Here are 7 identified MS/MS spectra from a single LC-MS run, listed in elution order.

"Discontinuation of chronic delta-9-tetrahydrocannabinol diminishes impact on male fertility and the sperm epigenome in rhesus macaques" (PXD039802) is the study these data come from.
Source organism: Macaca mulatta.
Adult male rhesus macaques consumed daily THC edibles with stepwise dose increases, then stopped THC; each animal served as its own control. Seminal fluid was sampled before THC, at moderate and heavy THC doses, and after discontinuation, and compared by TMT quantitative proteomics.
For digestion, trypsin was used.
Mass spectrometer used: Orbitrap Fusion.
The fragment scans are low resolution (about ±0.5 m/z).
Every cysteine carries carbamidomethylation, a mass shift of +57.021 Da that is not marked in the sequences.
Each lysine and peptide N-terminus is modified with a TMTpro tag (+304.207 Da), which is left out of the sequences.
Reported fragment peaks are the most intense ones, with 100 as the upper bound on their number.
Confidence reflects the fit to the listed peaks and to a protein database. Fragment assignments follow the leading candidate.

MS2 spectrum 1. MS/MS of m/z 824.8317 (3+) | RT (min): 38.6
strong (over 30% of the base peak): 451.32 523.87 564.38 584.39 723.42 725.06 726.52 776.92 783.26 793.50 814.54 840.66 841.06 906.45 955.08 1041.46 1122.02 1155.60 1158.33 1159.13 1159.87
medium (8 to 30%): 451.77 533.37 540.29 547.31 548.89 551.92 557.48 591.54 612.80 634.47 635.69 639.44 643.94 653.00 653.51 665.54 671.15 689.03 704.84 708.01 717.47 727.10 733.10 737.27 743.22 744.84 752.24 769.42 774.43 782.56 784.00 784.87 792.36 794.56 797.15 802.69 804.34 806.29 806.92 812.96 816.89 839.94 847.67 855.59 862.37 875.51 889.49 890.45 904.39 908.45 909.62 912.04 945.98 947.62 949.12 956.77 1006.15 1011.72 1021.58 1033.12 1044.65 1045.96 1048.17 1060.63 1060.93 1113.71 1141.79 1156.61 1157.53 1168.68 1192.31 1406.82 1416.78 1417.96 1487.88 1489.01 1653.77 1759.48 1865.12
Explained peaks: y1 +K at 451.32, y2 +L at 564.38, y3 +T at 665.54, y4 +Q at 793.50, y5 +D at 908.45, y6 +I at 1021.58, y7 +F at 1168.68, y9++ +AH at 689.03, b4++ at 548.89, b5++ +A at 584.39, b6++ +H at 653.00, b7++ +F at 726.52, b8++ +I at 783.26, b9++ +D at 840.66, b10++ +Q at 904.39, b11++ +T at 955.08, b12++ +L at 1011.72, y4 13C at 794.56
Assignment: KYPVAHFIDQTLK [0.99]
Chemical formula: C98[13C]21H189N21[15N]6O28
Monoisotopic mass: 2471.4722 Da
Matched intensity: 28%

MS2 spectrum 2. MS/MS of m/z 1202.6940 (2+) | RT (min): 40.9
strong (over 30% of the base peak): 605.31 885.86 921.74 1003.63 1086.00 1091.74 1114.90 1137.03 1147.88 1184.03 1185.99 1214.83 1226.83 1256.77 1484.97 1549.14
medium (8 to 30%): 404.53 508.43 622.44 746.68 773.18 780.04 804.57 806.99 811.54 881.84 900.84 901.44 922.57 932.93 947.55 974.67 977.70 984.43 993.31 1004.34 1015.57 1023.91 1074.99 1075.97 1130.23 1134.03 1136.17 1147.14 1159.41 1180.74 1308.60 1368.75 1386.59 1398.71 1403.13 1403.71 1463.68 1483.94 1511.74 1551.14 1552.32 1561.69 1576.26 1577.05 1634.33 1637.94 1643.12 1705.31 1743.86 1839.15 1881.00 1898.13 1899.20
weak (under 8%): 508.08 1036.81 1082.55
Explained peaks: y2 +GK at 508.43, y3 +N at 622.44, y5 +WL at 921.74, y6 +D at 1036.81, b1 +V at 404.53, b10 at 1368.75, b11 +D at 1483.94, b15++ at 977.70, y3-NH3 at 605.31, a7 at 974.67, y5 13C at 922.57
Assignment: VVSVLTVTHQDWLNGK [0.90]
Chemical formula: C97[13C]14H180N24[15N]4O30
Monoisotopic mass: 2403.3771 Da
Matched intensity: 13%

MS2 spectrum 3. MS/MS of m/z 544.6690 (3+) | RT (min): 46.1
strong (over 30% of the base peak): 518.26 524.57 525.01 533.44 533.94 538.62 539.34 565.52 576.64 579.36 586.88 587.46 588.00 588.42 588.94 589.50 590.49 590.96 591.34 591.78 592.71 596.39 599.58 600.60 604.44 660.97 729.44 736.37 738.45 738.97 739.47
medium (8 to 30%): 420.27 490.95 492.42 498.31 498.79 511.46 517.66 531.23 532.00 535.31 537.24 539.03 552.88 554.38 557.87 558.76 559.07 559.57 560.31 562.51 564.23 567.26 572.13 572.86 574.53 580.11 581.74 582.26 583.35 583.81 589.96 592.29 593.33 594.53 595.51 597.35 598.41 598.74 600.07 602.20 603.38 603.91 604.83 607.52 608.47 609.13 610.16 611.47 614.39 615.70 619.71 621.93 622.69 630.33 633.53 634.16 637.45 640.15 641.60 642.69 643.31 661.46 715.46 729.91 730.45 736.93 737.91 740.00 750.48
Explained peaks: y5 at 637.45, y6 +L at 750.48, b7++ at 604.44, b8++ +I at 660.97, b9++ +H at 729.44
Assignment: RHFHLIVIHR [0.90]
Chemical formula: C70[13C]7H123N23[15N]2O14
Monoisotopic mass: 1630.9857 Da
Matched intensity: 5%

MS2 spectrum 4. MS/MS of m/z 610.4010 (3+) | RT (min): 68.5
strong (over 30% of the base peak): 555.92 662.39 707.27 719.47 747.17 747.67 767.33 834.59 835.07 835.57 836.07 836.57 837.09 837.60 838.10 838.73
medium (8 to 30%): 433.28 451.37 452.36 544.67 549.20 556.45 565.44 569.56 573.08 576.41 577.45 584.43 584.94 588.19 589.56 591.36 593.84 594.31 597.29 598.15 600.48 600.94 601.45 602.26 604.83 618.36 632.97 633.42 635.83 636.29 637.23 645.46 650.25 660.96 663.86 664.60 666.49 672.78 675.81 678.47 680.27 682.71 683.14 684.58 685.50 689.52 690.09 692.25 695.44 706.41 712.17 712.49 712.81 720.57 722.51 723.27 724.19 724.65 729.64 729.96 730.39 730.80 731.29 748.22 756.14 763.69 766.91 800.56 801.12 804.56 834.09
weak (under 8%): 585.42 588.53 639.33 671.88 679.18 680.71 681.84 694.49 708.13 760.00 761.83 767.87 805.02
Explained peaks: y1 +K at 451.37, y3 +PN at 662.39, y4 +G at 719.47, b1 +F at 452.36, b3 +LL at 678.47, b4++ +K at 555.92, y2 or b2 at 565.44, y6++ or b6++ at 632.97, y4 13C at 720.57
Assignment: FLLKGPNK [0.90]
Chemical formula: C68[13C]21H148N14[15N]6O19
Monoisotopic mass: 1828.1756 Da
Matched intensity: 10%

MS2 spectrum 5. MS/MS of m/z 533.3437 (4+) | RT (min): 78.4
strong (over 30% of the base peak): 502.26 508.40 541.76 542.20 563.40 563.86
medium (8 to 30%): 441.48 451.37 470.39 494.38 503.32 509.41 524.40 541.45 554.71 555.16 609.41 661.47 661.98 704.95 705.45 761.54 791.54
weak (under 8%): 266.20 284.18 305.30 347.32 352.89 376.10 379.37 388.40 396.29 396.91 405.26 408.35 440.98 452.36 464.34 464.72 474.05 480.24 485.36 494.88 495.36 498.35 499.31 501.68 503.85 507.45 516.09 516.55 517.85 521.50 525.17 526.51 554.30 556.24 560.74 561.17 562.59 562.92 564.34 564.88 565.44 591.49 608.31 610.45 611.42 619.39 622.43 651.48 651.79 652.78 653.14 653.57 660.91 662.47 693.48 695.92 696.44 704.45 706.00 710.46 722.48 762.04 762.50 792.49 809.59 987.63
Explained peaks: y1 +K at 451.37, y2 +G at 508.40, y3 +T at 609.41, b3 +LFG at 622.43, b4 +A at 693.48, b5++ +K at 563.40, b7++ +PV at 661.47, b8++ +S at 704.95, b9++ +L at 761.54, y4-H2O at 704.45, y5-H2O at 791.54, y7-H2O++ at 494.38, y1 13C at 452.36, y2 13C at 509.41, y3 13C at 610.45
Assignment: LFGAKPVSLTGK [0.99]
Chemical formula: C81[13C]21H171N17[15N]6O24
Monoisotopic mass: 2129.3394 Da
Matched intensity: 38%

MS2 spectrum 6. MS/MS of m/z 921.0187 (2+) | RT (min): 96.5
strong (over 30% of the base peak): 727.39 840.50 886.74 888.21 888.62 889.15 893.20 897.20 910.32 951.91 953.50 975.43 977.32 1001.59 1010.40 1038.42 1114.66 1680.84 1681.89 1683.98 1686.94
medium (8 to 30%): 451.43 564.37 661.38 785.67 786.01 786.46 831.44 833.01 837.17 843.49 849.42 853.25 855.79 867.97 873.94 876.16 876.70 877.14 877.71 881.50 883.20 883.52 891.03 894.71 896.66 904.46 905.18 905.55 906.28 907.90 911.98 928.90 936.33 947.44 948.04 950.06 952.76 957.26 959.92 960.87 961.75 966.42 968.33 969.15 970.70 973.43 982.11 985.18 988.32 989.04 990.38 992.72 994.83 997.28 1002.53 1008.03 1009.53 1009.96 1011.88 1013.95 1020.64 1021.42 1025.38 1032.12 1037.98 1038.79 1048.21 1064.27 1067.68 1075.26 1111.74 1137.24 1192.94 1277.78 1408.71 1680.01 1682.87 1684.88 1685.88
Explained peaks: y7 at 661.38, y9 +GL at 831.44, y10 +G at 888.62, y11 +L at 1001.59, y12 +L at 1114.66, y13 +Y at 1277.78, y14 +M at 1408.71, b3 +GAM at 564.37, b4 +Y at 727.39, b5 +L at 840.50, b6 +L at 953.50, b8 +GG at 1067.68, prec-H2O++ at 911.98, y11 13C at 1002.53
Assignment: GAMYLLGGLTAGGVTR [0.99]
Chemical formula: C75[13C]7H138N20[15N]2O23S
Monoisotopic mass: 1840.0201 Da
Matched intensity: 19%

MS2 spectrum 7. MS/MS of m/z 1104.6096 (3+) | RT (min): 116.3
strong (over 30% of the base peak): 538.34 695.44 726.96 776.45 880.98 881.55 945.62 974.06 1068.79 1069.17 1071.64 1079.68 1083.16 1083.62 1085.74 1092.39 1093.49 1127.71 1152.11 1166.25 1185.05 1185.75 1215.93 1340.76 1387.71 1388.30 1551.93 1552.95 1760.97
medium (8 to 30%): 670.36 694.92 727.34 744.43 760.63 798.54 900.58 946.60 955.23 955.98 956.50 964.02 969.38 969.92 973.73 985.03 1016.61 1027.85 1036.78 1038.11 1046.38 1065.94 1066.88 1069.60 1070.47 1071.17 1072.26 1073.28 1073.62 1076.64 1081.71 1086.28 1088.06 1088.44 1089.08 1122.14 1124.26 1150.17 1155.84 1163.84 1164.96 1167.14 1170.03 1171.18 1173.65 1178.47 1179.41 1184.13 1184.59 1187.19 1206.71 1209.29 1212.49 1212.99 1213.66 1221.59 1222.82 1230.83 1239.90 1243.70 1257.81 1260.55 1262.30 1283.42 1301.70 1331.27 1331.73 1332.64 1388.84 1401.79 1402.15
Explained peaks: y2 +SK at 538.34, y4 +FI at 798.54, y5 +F at 945.62, y9 at 1401.79, y12 +PM[+15.9949]D at 1760.97, y12++ at 880.98, y17++ at 1173.65, b6 at 1079.68, b9++ +M[+15.9949]II at 726.96, b10 +V at 1551.93, b10++ at 776.45, b13++ +PM[+15.9949]D at 956.50, b16++ +TQN at 1127.71, b17++ +I at 1184.13, b18++ +F at 1257.81, b19++ +F at 1331.27, b20++ +I at 1387.71, y5 13C at 946.60, b10 13C at 1552.95
Assignment: FNRPFLM[+15.9949]IIVPM[+15.9949]DTQNIFFISK [0.99]
Chemical formula: C143[13C]14H245N31[15N]4O38S2
Monoisotopic mass: 3310.8107 Da
Matched intensity: 25%